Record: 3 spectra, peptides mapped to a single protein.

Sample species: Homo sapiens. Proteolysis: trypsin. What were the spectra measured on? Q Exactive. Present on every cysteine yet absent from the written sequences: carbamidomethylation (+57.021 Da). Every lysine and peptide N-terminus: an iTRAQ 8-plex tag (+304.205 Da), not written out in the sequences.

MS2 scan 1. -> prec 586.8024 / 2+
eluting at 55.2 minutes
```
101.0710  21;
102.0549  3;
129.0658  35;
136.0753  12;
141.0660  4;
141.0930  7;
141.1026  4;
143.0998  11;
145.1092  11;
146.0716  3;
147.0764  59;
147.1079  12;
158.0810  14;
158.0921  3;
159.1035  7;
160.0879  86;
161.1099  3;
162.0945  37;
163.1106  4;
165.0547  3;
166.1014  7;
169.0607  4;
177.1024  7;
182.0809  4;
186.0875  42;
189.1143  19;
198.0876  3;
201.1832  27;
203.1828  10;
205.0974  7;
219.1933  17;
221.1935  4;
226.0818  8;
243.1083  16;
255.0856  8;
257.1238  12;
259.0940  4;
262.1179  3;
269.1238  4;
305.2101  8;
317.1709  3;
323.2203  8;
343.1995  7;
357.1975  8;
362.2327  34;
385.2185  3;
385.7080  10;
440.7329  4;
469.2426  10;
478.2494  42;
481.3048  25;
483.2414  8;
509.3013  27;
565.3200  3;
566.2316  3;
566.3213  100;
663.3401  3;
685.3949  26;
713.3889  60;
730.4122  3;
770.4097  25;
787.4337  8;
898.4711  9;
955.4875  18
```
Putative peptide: GFGFGQGAGA
ID confidence: 99%
Peak labels:
```
101.0710  21 imm. Q;
102.0549  3 unassigned;
129.0658  35 y2-H2O+;
136.0753  12 unassigned;
141.0660  4 unassigned;
141.0930  7 unassigned;
141.1026  4 unassigned;
143.0998  11 unassigned;
145.1092  11 unassigned;
146.0716  3 unassigned;
147.0764  59 y2+;
147.1079  12 unassigned;
158.0810  14 unassigned;
158.0921  3 unassigned;
159.1035  7 unassigned;
160.0879  86 unassigned;
161.1099  3 unassigned;
162.0945  37 unassigned;
163.1106  4 unassigned;
165.0547  3 unassigned;
166.1014  7 unassigned;
169.0607  4 unassigned;
177.1024  7 unassigned;
182.0809  4 unassigned;
186.0875  42 internal GAG;
189.1143  19 unassigned;
198.0876  3 unassigned;
201.1832  27 unassigned;
203.1828  10 unassigned;
205.0974  7 unassigned;
219.1933  17 unassigned;
221.1935  4 unassigned;
226.0818  8 unassigned;
243.1083  16 internal GQG;
255.0856  8 unassigned;
257.1238  12 y4-H2O+;
259.0940  4 unassigned;
262.1179  3 internal GFG;
269.1238  4 unassigned;
305.2101  8 tag ion;
317.1709  3 unassigned;
323.2203  8 unassigned;
343.1995  7 unassigned;
357.1975  8 unassigned;
362.2327  34 b1+;
385.2185  3 unassigned;
385.7080  10 unassigned;
440.7329  4 unassigned;
469.2426  10 unassigned;
478.2494  42 unassigned;
481.3048  25 a2+;
483.2414  8 unassigned;
509.3013  27 b2+;
565.3200  3 unassigned;
566.2316  3 unassigned;
566.3213  100 b3+;
663.3401  3 unassigned;
685.3949  26 a4+;
713.3889  60 b4+;
730.4122  3 unassigned;
770.4097  25 b5+;
787.4337  8 unassigned;
898.4711  9 b6+;
955.4875  18 b7+
```

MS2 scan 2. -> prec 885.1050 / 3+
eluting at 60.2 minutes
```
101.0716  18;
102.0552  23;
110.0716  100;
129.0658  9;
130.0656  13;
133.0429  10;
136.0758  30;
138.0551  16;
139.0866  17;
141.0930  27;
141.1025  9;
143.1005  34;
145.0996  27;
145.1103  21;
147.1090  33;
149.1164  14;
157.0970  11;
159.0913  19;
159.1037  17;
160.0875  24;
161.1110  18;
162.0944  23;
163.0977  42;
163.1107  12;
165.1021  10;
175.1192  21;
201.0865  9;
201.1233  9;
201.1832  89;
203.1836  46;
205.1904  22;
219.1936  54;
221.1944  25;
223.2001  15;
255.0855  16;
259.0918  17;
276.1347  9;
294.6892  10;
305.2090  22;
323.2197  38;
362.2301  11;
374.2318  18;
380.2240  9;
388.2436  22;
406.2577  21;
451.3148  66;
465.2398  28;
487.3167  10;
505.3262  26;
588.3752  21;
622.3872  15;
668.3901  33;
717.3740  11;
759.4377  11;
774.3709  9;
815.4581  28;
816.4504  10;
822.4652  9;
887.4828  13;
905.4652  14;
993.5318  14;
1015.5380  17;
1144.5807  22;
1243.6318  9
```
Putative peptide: TVYFAEEVQCEGNSFHK
ID confidence: 99%
Peak labels:
```
101.0716  18 imm. Q;
102.0552  23 imm. E;
110.0716  100 imm. H;
129.0658  9 unassigned;
130.0656  13 unassigned;
133.0429  10 imm. C(cam);
136.0758  30 imm. Y;
138.0551  16 unassigned;
139.0866  17 unassigned;
141.0930  27 unassigned;
141.1025  9 unassigned;
143.1005  34 unassigned;
145.0996  27 unassigned;
145.1103  21 unassigned;
147.1090  33 unassigned;
149.1164  14 unassigned;
157.0970  11 unassigned;
159.0913  19 unassigned;
159.1037  17 unassigned;
160.0875  24 unassigned;
161.1110  18 unassigned;
162.0944  23 unassigned;
163.0977  42 unassigned;
163.1107  12 unassigned;
165.1021  10 unassigned;
175.1192  21 unassigned;
201.0865  9 unassigned;
201.1233  9 unassigned;
201.1832  89 unassigned;
203.1836  46 unassigned;
205.1904  22 unassigned;
219.1936  54 unassigned;
221.1944  25 unassigned;
223.2001  15 unassigned;
255.0855  16 unassigned;
259.0918  17 unassigned;
276.1347  9 unassigned;
294.6892  10 y2++;
305.2090  22 tag ion;
323.2197  38 unassigned;
362.2301  11 unassigned;
374.2318  18 unassigned;
380.2240  9 unassigned;
388.2436  22 unassigned;
406.2577  21 b1+;
451.3148  66 y1+;
465.2398  28 unassigned;
487.3167  10 b2-H2O+;
505.3262  26 b2+;
588.3752  21 y2+;
622.3872  15 unassigned;
668.3901  33 b3+;
717.3740  11 unassigned;
759.4377  11 unassigned;
774.3709  9 unassigned;
815.4581  28 b4+;
816.4504  10 unassigned;
822.4652  9 y4+;
887.4828  13 unassigned;
905.4652  14 unassigned;
993.5318  14 y6+;
1015.5380  17 b6+;
1144.5807  22 b7+;
1243.6318  9 b8+
```

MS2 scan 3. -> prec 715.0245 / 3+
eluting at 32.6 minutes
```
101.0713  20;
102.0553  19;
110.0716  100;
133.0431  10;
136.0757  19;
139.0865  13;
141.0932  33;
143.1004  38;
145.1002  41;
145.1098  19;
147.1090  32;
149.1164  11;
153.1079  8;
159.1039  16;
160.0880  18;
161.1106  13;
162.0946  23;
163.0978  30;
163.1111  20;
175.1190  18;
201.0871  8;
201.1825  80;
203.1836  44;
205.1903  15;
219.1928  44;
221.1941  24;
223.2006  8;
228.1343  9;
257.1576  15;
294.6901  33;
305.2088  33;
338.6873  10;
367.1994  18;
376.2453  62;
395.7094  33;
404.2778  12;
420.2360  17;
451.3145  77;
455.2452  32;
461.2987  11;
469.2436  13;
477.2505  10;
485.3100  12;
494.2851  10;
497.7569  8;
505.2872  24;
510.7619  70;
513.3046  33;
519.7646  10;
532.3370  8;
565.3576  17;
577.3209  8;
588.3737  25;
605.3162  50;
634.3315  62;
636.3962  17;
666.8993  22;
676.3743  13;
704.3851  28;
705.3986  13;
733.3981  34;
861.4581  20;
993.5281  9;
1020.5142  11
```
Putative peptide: AEEVQCEGNSFHK
ID confidence: 99%
Peak labels:
```
101.0713  20 imm. Q;
102.0553  19 imm. E;
110.0716  100 imm. H;
133.0431  10 imm. C(cam);
136.0757  19 unassigned;
139.0865  13 unassigned;
141.0932  33 unassigned;
143.1004  38 unassigned;
145.1002  41 unassigned;
145.1098  19 unassigned;
147.1090  32 unassigned;
149.1164  11 unassigned;
153.1079  8 unassigned;
159.1039  16 unassigned;
160.0880  18 unassigned;
161.1106  13 unassigned;
162.0946  23 unassigned;
163.0978  30 unassigned;
163.1111  20 unassigned;
175.1190  18 unassigned;
201.0871  8 unassigned;
201.1825  80 unassigned;
203.1836  44 unassigned;
205.1903  15 unassigned;
219.1928  44 unassigned;
221.1941  24 unassigned;
223.2006  8 unassigned;
228.1343  9 unassigned;
257.1576  15 unassigned;
294.6901  33 y2++;
305.2088  33 tag ion;
338.6873  10 unassigned;
367.1994  18 unassigned;
376.2453  62 b1+;
395.7094  33 unassigned;
404.2778  12 unassigned;
420.2360  17 unassigned;
451.3145  77 y1+;
455.2452  32 unassigned;
461.2987  11 unassigned;
469.2436  13 unassigned;
477.2505  10 unassigned;
485.3100  12 unassigned;
494.2851  10 unassigned;
497.7569  8 unassigned;
505.2872  24 b2+;
510.7619  70 unassigned;
513.3046  33 unassigned;
519.7646  10 unassigned;
532.3370  8 unassigned;
565.3576  17 unassigned;
577.3209  8 unassigned;
588.3737  25 y2+;
605.3162  50 unassigned;
634.3315  62 b3+;
636.3962  17 unassigned;
666.8993  22 unassigned;
676.3743  13 unassigned;
704.3851  28 unassigned;
705.3986  13 a4+;
733.3981  34 b4+;
861.4581  20 b5+;
993.5281  9 y6+;
1020.5142  11 unassigned
```

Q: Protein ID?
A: Cysteine and glycine-rich protein 1 (CSRP1, P21291).

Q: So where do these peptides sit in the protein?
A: TVYFAEEVQCEGNSFHK (16-32), AEEVQCEGNSFHK (20-32), GFGFGQGAGA (179-188).

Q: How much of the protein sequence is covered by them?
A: The sequence coverage is 27 of 193 residues, equal to 14%.